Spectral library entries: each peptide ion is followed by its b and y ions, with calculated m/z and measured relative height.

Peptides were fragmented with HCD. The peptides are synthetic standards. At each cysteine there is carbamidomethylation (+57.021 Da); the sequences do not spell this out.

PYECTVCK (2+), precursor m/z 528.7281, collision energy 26
147.113; 12% [y1]
261.123; 47% [b2]
307.143; 32% [y2]
390.166; 21% [b3]
406.212; 7% [y3]
480.202; 7% [y7^2]
507.260; 9% [y4]
550.197; 7% [b4]
651.244; 5% [b5]
667.290; 31% [y5]
750.313; 6% [b6]
796.333; 100% [y6]
910.343; 3% [b7]
959.396; 64% [y7]

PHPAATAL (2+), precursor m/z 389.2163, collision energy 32
132.102; 100% [y1]
203.139; 22% [y2]
235.119; 91% [b2]
403.209; 18% [b4]
474.246; 20% [b5]
575.294; 16% [b6]
646.331; 16% [b7]

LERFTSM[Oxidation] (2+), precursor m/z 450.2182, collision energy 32
166.053; 100% [y1]
243.134; 18% [b2]
253.085; 37% [y2]
647.351; 4% [b5]
657.302; 23% [y5]
734.383; 8% [b6]
786.345; 16% [y6]

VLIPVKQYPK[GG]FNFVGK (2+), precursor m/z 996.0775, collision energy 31
147.113; 3% [y1]
204.134; 20% [y2]
213.160; 91% [b2]
303.203; 14% [y3]
326.244; 12% [b3]
423.297; 4% [b4]
450.271; 10% [y4]
564.314; 9% [y5]
711.382; 12% [y6]
735.399; 18% [y11^2]
778.519; 8% [b7]
784.933; 3% [y12^2]
833.459; 100% [y13^2]
890.001; 19% [y14^2]
941.582; 12% [b8]
953.520; 3% [y7]
1050.573; 62% [y8]
1213.636; 22% [y9]
1341.695; 12% [y10]
1427.841; 2% [b11]
1469.790; 8% [y11]
1568.858; 3% [y12]
1665.911; 28% [y13]

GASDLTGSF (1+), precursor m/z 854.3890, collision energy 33
129.066; 41% [b2]
166.086; 20% [y1]
216.098; 29% [b3]
253.118; 45% [y2]
310.140; 15% [y3]
331.125; 100% [b4]
411.187; 24% [y4]
444.209; 56% [b5]
545.257; 37% [b6]
602.278; 17% [b7]
689.310; 12% [b8]

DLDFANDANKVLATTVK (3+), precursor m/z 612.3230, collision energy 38
147.113; 39% [y1]
229.118; 100% [b2]
246.181; 28% [y2]
344.145; 34% [b3]
347.229; 18% [y3]
448.277; 21% [y4]
487.306; 1% [y9^2]
519.314; 25% [y5]
522.824; 4% [y10^2]
580.338; 7% [y11^2]
632.398; 45% [y6]
637.359; 10% [y12^2]
672.878; 17% [y13^2]
731.466; 30% [y7]
746.412; 10% [y14^2]
803.925; 10% [y15^2]
859.561; 11% [y8]
973.604; 13% [y9]
1044.641; 8% [y10]
1159.668; 8% [y11]
1273.711; 6% [y12]
1344.748; 1% [y13]

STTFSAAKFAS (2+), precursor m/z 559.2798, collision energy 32
106.050; 58% [y1]
177.087; 14% [y2]
189.087; 42% [b2]
290.135; 12% [b3]
324.155; 6% [y3]
341.182; 7% [y7^2]
452.250; 36% [y4]
471.240; 5% [b9^2]
523.287; 39% [y5]
594.325; 36% [y6]
666.309; 4% [b7]
681.357; 100% [y7]
794.404; 6% [b8]
828.425; 46% [y8]
929.473; 30% [y9]
941.473; 19% [b9]

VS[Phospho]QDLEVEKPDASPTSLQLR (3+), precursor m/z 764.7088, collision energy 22
175.119; 4% [y1]
267.074; 12% [b2]
407.743; 53% [y7^2]
416.262; 5% [y3]
451.259; 12% [y8^2]
510.160; 9% [b4]
592.817; 65% [y11^2]
616.378; 6% [y5]
623.244; 8% [b5]
656.865; 49% [y12^2]
660.790; 5% [b11^2]
717.425; 7% [y6]
721.386; 64% [y13^2]
739.824; 17% [b13^2]
752.286; 17% [b6]
770.920; 89% [y14^2]
814.478; 66% [y7]
835.441; 100% [y15^2]
851.355; 8% [b7]
891.983; 34% [y16^2]
901.510; 18% [y8]
949.497; 40% [y17^2]
972.547; 8% [y9]
980.397; 14% [b8]
1013.526; 20% [y18^2]
1097.025; 11% [y19^2]
1108.492; 8% [b9]
1184.627; 16% [y11]

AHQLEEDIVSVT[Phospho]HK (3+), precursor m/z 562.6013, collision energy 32
147.113; 14% [y1]
209.103; 25% [b2]
284.172; 11% [y2]
337.162; 24% [b3]
412.183; 7% [b7^2]
450.246; 17% [b4]
579.289; 22% [b5]
651.286; 45% [y5]
708.331; 10% [b6]
750.355; 28% [y6]
823.358; 100% [b7]
936.442; 42% [b8]

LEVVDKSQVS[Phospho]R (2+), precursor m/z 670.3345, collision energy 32
175.119; 4% [y1]
243.134; 100% [b2]
342.202; 46% [b3]
441.271; 5% [b4]
549.271; 2% [y9^2]
556.298; 10% [b5]
656.276; 3% [y5]
771.425; 3% [b7]
998.467; 3% [y8]

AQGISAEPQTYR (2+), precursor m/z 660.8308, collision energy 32
175.119; 12% [y1]
200.103; 58% [b2]
257.124; 65% [b3]
338.182; 4% [y2]
370.208; 4% [b4]
439.230; 5% [y3]
567.289; 2% [y4]
664.341; 81% [y5]
793.384; 20% [y6]
864.421; 26% [y7]
951.453; 100% [y8]
1064.537; 10% [y9]
1121.559; 63% [y10]